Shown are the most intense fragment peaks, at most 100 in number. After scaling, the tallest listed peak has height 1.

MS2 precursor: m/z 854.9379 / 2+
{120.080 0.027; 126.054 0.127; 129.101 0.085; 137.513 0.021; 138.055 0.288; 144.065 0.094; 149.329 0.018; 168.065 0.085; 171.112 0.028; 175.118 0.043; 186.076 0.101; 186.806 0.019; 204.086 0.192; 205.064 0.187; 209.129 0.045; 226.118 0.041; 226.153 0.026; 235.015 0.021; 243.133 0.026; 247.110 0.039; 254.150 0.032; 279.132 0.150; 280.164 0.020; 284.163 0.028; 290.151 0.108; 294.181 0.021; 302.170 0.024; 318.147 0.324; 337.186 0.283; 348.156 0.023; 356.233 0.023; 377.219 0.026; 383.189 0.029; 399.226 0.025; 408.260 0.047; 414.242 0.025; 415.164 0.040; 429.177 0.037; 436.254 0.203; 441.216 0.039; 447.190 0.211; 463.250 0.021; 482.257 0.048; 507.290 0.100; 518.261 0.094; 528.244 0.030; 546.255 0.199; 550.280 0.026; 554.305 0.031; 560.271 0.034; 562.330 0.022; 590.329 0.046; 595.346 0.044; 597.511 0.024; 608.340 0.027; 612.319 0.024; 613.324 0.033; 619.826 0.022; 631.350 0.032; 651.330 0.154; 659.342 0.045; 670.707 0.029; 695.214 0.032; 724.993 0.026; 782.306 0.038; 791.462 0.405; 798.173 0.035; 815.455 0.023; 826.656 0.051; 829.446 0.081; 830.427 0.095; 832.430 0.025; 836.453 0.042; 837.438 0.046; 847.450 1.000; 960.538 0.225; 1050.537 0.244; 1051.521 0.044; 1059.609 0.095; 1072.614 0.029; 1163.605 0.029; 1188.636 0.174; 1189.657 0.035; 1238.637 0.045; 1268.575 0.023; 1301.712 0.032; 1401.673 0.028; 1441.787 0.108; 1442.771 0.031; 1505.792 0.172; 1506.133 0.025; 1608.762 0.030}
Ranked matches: {"M(ox)GLEVIPVTSTTNK + O-linked sugar of composition HexNAc1 (+203.079 Da) (site open)": "90%"}
Marked peaks:
- 847.450: y8
- 791.462: b8-CH4SO
- 318.147: b3
- 138.055: HexNAc fragment oxonium
- 960.538: y9
- 447.190: b4
- 546.255: b5
- 204.086: HexNAc oxonium
- 205.064: b2
- 1188.636: y11
- 1505.792: Y0
- 651.330: y6
- 290.151: a3
- 186.076: HexNAc-H2O oxonium
- 1059.609: y10
- 830.427: y8-NH3
- 144.065: HexNAc fragment oxonium
- 518.261: a5
- 168.065: HexNAc-2H2O oxonium
- 129.101: y1-H2O
- 829.446: y8-H2O
- 482.257: b5-CH4SO
- 659.342: b6
- 595.346: b6-CH4SO
- 429.177: b4-H2O
- 631.350: a6
- 254.150: b3-CH4SO
- 528.244: b5-H2O
- 383.189: b4-CH4SO
- 171.112: int. GL
- 243.133: int. LE
- 550.280: y5
- 463.250: y4

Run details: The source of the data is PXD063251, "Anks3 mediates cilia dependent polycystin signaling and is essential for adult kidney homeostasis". This one is from Mus musculus. Anti-Anks3 immunoprecipitation with Protein G magnetic beads; SDS-PAGE, 75 kDa band excised, in-gel reduction, alkylation and trypsin digestion; nanoACQUITY C18 nanoLC, Orbitrap HCD MS/MS, label-free quantitation, triplicate injections. Protease: trypsin. What were the spectra measured on? Q Exactive Plus.